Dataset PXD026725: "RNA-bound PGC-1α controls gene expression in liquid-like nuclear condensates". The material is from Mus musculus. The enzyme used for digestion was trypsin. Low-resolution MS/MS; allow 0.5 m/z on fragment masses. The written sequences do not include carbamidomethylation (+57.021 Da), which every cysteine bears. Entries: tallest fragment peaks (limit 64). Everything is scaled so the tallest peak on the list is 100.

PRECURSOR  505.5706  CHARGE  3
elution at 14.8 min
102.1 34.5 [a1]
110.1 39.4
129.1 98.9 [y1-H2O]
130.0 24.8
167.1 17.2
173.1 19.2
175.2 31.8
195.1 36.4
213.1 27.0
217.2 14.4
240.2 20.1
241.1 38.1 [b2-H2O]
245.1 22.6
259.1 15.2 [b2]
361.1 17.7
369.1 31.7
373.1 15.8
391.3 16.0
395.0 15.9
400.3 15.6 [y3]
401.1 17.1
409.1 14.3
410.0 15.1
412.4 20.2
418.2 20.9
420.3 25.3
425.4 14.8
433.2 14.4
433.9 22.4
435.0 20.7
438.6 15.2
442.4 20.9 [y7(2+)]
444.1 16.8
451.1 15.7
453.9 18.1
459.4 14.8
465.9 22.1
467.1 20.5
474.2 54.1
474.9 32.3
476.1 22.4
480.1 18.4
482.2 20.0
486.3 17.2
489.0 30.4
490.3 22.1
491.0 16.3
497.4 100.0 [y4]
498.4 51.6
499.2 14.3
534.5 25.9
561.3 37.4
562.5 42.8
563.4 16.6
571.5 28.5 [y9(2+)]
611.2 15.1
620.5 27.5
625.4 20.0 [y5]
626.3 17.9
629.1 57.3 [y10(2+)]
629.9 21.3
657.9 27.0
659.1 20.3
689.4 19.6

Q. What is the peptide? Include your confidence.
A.
- EEDEEEEKPRPK (confidence 0.95)

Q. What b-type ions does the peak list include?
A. b2.

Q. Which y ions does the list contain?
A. y3, y4, y5, y7, y9 and y10.

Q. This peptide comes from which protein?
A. Troponin T, fast skeletal muscle (Tnnt3, Q9QZ47), residues 45 to 56.